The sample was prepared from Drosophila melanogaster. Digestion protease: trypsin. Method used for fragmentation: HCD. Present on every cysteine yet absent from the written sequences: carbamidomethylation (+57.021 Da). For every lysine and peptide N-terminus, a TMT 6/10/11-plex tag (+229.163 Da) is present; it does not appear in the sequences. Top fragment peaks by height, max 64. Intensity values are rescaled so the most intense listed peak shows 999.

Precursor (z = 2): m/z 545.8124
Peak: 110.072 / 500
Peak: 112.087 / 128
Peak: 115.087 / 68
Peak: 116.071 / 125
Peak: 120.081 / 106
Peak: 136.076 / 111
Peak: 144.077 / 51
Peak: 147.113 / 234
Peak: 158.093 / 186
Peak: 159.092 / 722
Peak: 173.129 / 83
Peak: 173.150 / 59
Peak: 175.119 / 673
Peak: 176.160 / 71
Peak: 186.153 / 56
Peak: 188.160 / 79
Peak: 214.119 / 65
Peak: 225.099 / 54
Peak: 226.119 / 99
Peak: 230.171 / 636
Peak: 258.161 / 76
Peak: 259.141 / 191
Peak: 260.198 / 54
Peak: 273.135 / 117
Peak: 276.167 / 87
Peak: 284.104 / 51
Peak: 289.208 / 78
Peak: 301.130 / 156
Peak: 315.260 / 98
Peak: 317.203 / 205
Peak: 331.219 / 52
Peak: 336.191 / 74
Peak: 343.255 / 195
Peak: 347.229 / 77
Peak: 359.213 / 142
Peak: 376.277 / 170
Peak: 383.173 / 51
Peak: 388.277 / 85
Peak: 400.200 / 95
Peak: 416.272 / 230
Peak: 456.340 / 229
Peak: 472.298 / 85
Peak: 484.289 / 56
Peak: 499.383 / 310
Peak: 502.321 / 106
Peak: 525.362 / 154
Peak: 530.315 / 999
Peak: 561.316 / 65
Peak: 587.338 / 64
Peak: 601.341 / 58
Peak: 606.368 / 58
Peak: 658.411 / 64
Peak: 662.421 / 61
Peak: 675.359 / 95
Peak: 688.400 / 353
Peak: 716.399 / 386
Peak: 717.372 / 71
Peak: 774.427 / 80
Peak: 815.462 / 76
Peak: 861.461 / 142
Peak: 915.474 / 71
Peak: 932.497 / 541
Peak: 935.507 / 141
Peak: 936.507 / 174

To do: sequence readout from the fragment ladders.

Precursor (2+) at m/z 545.8124: neutral mass 1089.610 Da.

y ions read from the C-terminal end; the starting point is water plus a proton (19.018):
y1 175.119: +156.101 = R
y2 276.167: +101.048 = T
y4 561.316: +285.149 = possibly E + R, or V + W (order not shown)
y5 675.359: +114.043 = N
y6 774.427: +99.068 = V
Interval from the last y ion to the full peptide (MH+): 316.19 = S with the terminal +229.16

The b ions, taken from the N-terminus, build up from a proton (1.007):
b1 317.203: +316.196 = S with the terminal +229.16
b2 416.272: +99.069 = V
b3 530.315: +114.043 = N
b4 716.399: +186.084 = W
b5 815.462: +99.063 = V
Delta mass, final b ion to full peptide (MH+ minus water): 257.14 = possibly R + T (order not shown)

The sequence assigned to this spectrum is SVNWVTR, and its computed mass is 1089.613 Da.

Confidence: 99%
Ion assignments:
imm R-NH3: 112.087
y1-NH3+: 158.093
imm W: 159.092
y1+: 175.119
internal-VN: 214.119
intact tag: 230.171
y2-NH3+: 259.141
internal-NW-CO: 273.135
y2+: 276.167
a1+: 289.208
internal-NW: 301.130
b1+: 317.203
a2+: 388.277
internal-VNW: 400.200
b2+: 416.272
a3+: 502.321
b3+: 530.315
y4+: 561.316
y5+: 675.359
a4+: 688.400
b4+: 716.399
y6+: 774.427
b5+: 815.462